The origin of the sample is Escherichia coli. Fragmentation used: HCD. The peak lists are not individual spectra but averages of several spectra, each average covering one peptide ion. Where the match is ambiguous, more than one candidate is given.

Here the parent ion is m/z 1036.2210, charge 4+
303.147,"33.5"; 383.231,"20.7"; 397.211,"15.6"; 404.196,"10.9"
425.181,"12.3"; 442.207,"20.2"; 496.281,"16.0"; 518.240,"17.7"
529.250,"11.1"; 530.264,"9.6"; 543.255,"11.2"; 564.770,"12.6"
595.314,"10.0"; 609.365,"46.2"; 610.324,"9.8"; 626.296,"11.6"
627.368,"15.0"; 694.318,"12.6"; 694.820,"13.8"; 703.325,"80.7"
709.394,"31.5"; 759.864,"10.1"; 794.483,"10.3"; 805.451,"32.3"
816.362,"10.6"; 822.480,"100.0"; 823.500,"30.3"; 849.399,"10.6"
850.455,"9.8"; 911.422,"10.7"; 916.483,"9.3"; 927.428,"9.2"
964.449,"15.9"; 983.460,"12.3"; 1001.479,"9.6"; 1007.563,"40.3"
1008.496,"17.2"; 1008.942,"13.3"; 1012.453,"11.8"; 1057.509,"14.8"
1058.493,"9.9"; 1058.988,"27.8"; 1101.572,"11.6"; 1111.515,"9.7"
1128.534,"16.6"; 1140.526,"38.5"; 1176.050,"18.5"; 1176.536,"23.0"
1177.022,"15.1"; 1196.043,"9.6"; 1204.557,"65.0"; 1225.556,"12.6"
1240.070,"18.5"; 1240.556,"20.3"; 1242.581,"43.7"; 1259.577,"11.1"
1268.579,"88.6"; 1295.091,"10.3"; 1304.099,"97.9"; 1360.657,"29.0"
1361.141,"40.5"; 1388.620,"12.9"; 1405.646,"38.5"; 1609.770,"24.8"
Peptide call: AGNAQTTGDLAGANYIAGAGAYTYN[Deamidated]EPGRTWYM[Oxidation]SINTHF
Chance of being right: 50%
Competing matches: AGNAQTTGDLAGANYIAGAGAYTYN[Deamidated]EPGRTW[Oxidation]YMSINTHF 30%; AGNAQTTGDLAGANYIAGAGAYTYNEPGRTWYM[Oxidation]SIN[Deamidated]THF 5%
Matched peaks for the leading candidate:
303.147,"33.5" [y2]; 383.231,"20.7" [n/a]; 397.211,"15.6" [n/a]; 404.196,"10.9" [y3]
425.181,"12.3" [b5-17]; 442.207,"20.2" [b5]; 496.281,"16.0" [n/a]; 518.240,"17.7" [y4]
529.250,"11.1" [n/a]; 530.264,"9.6" [n/a]; 543.255,"11.2" [b6]; 564.770,"12.6" [n/a]
595.314,"10.0" [n/a]; 609.365,"46.2" [n/a]; 610.324,"9.8" [n/a]; 626.296,"11.6" [b7-18]
627.368,"15.0" [n/a]; 694.318,"12.6" [n/a]; 694.820,"13.8" [n/a]; 703.325,"80.7" [n/a]
709.394,"31.5" [n/a]; 759.864,"10.1" [n/a]; 794.483,"10.3" [n/a]; 805.451,"32.3" [n/a]
816.362,"10.6" [b9]; 822.480,"100.0" [n/a]; 823.500,"30.3" [n/a]; 849.399,"10.6" [n/a]
850.455,"9.8" [n/a]; 911.422,"10.7" [b10-18]; 916.483,"9.3" [n/a]; 927.428,"9.2" [n/a]
964.449,"15.9" [y8-64]; 983.460,"12.3" [n/a]; 1001.479,"9.6" [n/a]; 1007.563,"40.3" [n/a]
1008.496,"17.2" [n/a]; 1008.942,"13.3" [n/a]; 1012.453,"11.8" [n/a]; 1057.509,"14.8" [n/a]
1058.493,"9.9" [n/a]; 1058.988,"27.8" [n/a]; 1101.572,"11.6" [n/a]; 1111.515,"9.7" [b13-17]
1128.534,"16.6" [b13]; 1140.526,"38.5" [n/a]; 1176.050,"18.5" [n/a]; 1176.536,"23.0" [n/a]
1177.022,"15.1" [n/a]; 1196.043,"9.6" [n/a]; 1204.557,"65.0" [n/a]; 1225.556,"12.6" [b14-17]
1240.070,"18.5" [n/a]; 1240.556,"20.3" [n/a]; 1242.581,"43.7" [b14]; 1259.577,"11.1" [n/a]
1268.579,"88.6" [n/a]; 1295.091,"10.3" [n/a]; 1304.099,"97.9" [n/a]; 1360.657,"29.0" [n/a]
1361.141,"40.5" [n/a]; 1388.620,"12.9" [b15-17]; 1405.646,"38.5" [b15]; 1609.770,"24.8" [n/a]